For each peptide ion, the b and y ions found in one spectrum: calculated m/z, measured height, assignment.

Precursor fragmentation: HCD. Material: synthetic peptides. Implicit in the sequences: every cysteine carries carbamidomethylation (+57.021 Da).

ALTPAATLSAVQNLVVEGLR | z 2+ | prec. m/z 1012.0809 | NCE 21
(1397.8110 20) [y13]
(1284.7271 46) [y12]
(1197.6949 38) [y11]
(1126.6578 32) [y10]
(1027.5895 23) [y9]
(920.0204 38) [y18++]
(869.4965 100) [y17++]
(739.4349 37) [b8]
(626.3508 20) [b7]
(573.3355 35) [y5]
(474.2671 39) [y4]
(345.2245 27) [y3]
(175.1190 28) [y1]

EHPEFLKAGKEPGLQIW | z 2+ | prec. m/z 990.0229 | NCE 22
(1712.9370 8) [y15]
(1533.8060 3) [b14]
(1486.8417 3) [y13]
(1339.7732 3) [y12]
(1266.6477 14) [b11]
(1226.6892 9) [y11]
(1137.6051 6) [b10]
(1098.5942 14) [y10]
(1027.5571 11) [y9]
(1009.5101 3) [b9]
(970.5356 2) [y8]
(952.4887 6) [b8]
(925.5016 15) [y16++]
(887.9780 88) [b16++]
(881.4516 7) [b7]
(856.9722 100) [y15++]
(842.4407 5) [y7]
(831.4359 31) [b15++]
(767.4066 3) [b14++]
(753.3566 10) [b6]
(713.3981 32) [y6]
(710.8646 1) [b13++]
(640.2725 6) [b5]
(493.2041 5) [b4]
(446.2398 5) [y3]
(318.1812 2) [y2]
(267.1088 25) [b2]
(205.0972 1) [y1]

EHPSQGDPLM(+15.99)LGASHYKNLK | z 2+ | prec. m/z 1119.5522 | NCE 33
(1487.8040 31) [y13]
(1277.6671 7) [y11]
(1046.4995 18) [b19++]
(1017.5476 26) [y9]
(986.5015 100) [y18++]
(960.5261 7) [y8]
(889.4890 23) [y7]
(802.4570 9) [y6]
(751.3005 40) [b7]
(665.3981 19) [y5]
(502.3347 25) [y4]
(451.1936 7) [b4]
(374.2398 26) [y3]
(267.1088 66) [b2]

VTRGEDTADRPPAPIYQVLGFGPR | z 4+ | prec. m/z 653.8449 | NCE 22
(1069.0554 3) [b20++]
(1036.5575 4) [y9]
(984.0027 29) [b18++]
(934.4685 50) [b17++]
(873.4941 11) [y8]
(870.4392 23) [b16++]
(834.4727 1) [y15++]
(788.9075 95) [b15++]
(745.4355 27) [y7]
(713.0394 3) [b20+++]
(694.0322 6) [b19+++]
(683.8391 44) [b13++]
(658.3155 1) [b6]
(656.3376 39) [b18+++]
(646.3671 77) [y6]
(623.8508 3) [y11++]
(623.3148 27) [b17+++]
(580.6285 24) [b16+++]
(556.6509 1) [y15+++]
(551.2678 2) [b10++]
(533.2831 100) [y5]
(526.2741 8) [b15+++]
(518.7823 8) [y9++]
(488.5794 8) [b14+++]
(476.2616 19) [y4]
(473.2173 1) [b9++]
(456.2285 3) [b13+++]
(437.2507 5) [y8++]
(415.7038 1) [b8++]
(380.1852 1) [b7++]
(373.2214 4) [y7++]
(329.1932 17) [y3]
(323.6872 9) [y6++]
(272.1717 5) [y2]
(267.1452 1) [y5++]
(238.6344 1) [y4++]
(201.1234 1) [b2]
(175.1190 1) [y1]

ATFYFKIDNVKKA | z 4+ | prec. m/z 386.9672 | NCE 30
(1062.6306 6) [y9]
(915.5622 29) [y8]
(787.4672 61) [y7]
(686.8848 13) [y11++]
(674.3832 56) [y6]
(613.3506 92) [y10++]
(559.3562 19) [y5]
(531.8190 100) [y9++]
(485.9380 3) [b12+++]
(458.2847 65) [y8++]
(445.3133 6) [y4]
(409.2362 10) [y10+++]
(394.2372 8) [y7++]
(354.8817 3) [y9+++]
(346.2449 31) [y3]
(337.6952 5) [y6++]
(280.1818 6) [y5++]
(223.1603 4) [y4++]
(218.1499 63) [y2]
(173.0921 20) [b2]